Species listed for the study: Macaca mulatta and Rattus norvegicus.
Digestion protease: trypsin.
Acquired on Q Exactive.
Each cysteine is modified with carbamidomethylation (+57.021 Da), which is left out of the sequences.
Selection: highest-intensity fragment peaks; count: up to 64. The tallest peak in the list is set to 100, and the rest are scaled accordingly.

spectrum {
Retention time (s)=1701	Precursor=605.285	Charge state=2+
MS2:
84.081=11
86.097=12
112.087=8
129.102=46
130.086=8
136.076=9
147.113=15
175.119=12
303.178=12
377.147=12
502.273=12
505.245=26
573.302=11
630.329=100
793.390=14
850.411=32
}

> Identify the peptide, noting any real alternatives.
GTSNGYGAAQQR (high, 99%)

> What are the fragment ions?
112.087 immonium R-17
136.076 immonium Y
175.119 y1
303.178 y2
502.273 y4
573.302 y5
630.329 y6
793.390 y7
850.411 y8

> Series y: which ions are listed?
y1, y2, y4, y5, y6, y7 and y8.

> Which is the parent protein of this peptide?
BTB/POZ domain-containing protein 8 (C1H1orf146, A0A5F8A6B3, Macaca mulatta), residues 1008 to 1019; the same sequence is also encoded elsewhere (other genes: 2).